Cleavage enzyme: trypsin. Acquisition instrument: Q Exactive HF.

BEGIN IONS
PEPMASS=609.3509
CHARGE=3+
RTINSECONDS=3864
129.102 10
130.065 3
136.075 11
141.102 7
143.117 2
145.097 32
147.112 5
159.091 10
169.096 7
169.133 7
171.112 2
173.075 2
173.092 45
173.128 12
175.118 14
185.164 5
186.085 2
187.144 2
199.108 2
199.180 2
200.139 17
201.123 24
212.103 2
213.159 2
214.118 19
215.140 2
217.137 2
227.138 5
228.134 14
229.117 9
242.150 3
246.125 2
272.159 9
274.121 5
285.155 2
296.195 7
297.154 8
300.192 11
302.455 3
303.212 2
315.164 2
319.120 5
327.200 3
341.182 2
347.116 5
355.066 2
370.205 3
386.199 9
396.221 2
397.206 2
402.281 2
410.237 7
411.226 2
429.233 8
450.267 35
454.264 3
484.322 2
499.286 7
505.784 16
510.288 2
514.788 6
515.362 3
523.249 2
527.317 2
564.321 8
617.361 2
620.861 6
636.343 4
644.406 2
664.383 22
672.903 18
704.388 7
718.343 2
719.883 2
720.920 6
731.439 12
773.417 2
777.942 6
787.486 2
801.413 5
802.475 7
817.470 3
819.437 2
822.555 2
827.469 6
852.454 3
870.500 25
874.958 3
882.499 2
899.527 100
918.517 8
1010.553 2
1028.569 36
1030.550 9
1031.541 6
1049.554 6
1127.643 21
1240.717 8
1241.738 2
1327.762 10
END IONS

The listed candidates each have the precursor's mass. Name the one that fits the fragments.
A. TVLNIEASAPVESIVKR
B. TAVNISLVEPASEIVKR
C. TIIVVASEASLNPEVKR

B; TAVNISLVEPASEIVKR.

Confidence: near certain
Explained peaks: 141.102 int(PA-CO) | 143.117 int(AV-CO) | 145.097 a2+ | 169.096 int(PA) | 171.112 int(AV) | 173.092 b2+ | 173.128 int(IS-CO) | 175.118 y1+ | 185.164 int(LV-CO) | 200.139 int(NI-CO) | 201.123 int(IS) | 213.159 int(LV) | 214.118 int(VN) | 228.134 int(NI) | 229.117 int(VE) | 272.159 b3+ | 285.155 int(AVN) | 297.154 int(NIS-H2O) | 300.192 int(SLV) | 303.212 y2+ | 315.164 int(NIS) | 327.200 int(VNI) | 386.199 b4+ | 397.206 int(VEPA) | 402.281 y3+ | 429.233 int(SLVE) | 450.267 y8++ | 499.286 b5+ | 505.784 y9-H2O++ | 514.788 y9++ | 515.362 y4+ | 564.321 y10++ | 620.861 y11++ | 644.406 y5+ | 664.383 y12++ | 720.920 y13++ | 731.439 y6+ | 777.942 y14++ | 802.475 y7+ | 827.469 y15++ | 882.499 y8-NH3+ | 899.527 y8+ | 1010.553 y9-H2O+ | 1028.569 y9+ | 1127.643 y10+ | 1240.717 y11+ | 1327.762 y12+